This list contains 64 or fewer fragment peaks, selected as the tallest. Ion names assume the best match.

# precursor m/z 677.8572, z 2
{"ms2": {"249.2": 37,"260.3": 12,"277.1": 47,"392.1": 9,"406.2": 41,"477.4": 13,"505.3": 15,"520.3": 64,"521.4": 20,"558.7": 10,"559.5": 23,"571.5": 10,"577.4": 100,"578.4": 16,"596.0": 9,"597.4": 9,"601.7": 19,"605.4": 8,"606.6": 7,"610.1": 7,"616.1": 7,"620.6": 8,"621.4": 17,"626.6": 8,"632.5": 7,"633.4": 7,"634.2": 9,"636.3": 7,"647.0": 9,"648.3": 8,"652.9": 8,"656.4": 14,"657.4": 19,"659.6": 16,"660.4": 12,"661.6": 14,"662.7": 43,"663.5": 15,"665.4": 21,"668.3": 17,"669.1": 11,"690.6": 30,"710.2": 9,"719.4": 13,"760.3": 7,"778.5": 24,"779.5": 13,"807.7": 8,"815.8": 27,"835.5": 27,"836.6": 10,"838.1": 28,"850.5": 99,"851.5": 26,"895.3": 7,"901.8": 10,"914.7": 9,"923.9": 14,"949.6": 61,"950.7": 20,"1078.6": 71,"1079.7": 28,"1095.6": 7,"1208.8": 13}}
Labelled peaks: 249.2 is a2 | 260.3 is y2 | 277.1 is b2 | 406.2 is b3 | 477.4 is a4 | 505.3 is b4 | 520.3 is y4 | 521.4 is y4 13C | 577.4 is y5 | 578.4 is y5 13C | 621.4 is y10++ | 665.4 is b5 | 690.6 is y6 | 778.5 is b6 | 779.5 is b6 13C | 835.5 is b7 | 836.6 is b7 13C | 850.5 is y7 | 851.5 is y7 13C | 949.6 is y8 | 950.7 is y8 13C | 1078.6 is y9 | 1079.7 is y9 13C | 1095.6 is b9 | 1208.8 is b10
Best candidate: LYEVC[+57.0215]LGPYLK
Conf.: 99%
Could also be: none close
Mods: carbamidomethylation on C5
Elemental formula: C64H99N13O17S
Calculated monoisotopic mass: 1353.7003 Da
Precursor error: -0.3 ppm
Share of listed intensity explained: 63%
Bond coverage: 9 of 10
Source protein: Glycogenin glucosyltransferase (Tb11.01.2840, Q383H3)
Location: 313-323
Organism: Trypanosoma brucei

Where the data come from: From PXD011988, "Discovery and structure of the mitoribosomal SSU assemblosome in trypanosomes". The biological source of the sample is Trypanosoma brucei brucei TREU927. Experimental condition: strain: TREU927; material: affinity-purified mitoribosomal small subunit assembly intermediate. Enzyme used for proteolysis: trypsin. Instrument = LTQ Orbitrap Elite. Fragment m/z values are accurate only to about 0.5.